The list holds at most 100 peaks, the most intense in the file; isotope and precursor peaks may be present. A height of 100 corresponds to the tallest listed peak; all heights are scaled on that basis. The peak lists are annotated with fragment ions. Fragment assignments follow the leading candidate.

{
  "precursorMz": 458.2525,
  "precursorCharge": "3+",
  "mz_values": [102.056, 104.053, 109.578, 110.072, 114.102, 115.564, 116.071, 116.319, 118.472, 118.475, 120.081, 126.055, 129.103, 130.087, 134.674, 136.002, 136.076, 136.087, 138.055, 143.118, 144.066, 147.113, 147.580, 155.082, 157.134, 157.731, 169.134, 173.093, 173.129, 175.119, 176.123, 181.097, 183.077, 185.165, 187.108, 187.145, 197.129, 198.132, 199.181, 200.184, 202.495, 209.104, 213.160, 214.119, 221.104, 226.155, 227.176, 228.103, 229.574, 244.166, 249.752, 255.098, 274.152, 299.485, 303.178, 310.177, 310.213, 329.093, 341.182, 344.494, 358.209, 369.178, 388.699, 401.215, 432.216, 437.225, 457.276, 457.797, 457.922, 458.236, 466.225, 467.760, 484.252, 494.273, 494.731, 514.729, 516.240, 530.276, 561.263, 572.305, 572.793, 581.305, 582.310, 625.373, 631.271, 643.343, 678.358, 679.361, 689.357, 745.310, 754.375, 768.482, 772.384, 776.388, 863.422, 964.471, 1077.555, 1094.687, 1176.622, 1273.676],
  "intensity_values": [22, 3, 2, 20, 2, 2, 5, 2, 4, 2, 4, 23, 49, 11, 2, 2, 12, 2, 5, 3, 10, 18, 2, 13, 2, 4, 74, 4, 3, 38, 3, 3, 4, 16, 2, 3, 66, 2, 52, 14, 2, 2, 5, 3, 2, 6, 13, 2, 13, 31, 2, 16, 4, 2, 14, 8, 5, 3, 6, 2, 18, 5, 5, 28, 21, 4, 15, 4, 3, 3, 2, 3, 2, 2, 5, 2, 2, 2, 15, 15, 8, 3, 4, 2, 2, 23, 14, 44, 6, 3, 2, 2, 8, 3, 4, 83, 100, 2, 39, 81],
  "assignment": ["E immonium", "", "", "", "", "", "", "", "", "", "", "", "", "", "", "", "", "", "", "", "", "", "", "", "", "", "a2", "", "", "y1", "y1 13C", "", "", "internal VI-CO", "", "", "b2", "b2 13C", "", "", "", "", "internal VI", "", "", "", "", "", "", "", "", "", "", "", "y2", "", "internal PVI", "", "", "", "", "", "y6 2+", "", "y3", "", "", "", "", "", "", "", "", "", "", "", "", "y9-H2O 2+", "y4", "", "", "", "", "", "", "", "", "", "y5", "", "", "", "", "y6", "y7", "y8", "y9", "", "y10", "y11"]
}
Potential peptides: {"VPVITSSKEEQR": "high, 99%"}
Modifications: none | Calculated monoisotopic mass: 1371.7358 Da | Error: -0.1 ppm | Intensity explained: 48% | Protein: BTB/POZ domain-containing adapter for CUL3-mediated RhoA degradation protein 3 (Kctd10, Q922M3) | Protein positions: 140-151 | Organism: Mus musculus | Neutral mass: 1371.736 Da | Order not shown by the fragments: none

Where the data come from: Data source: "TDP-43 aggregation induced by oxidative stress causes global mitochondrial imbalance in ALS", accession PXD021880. Derived from Mus musculus. The proteins underwent trypsin digestion. Instrument used: Q Exactive HF. Charge deconvolution was applied to those fragments whose charge was readable.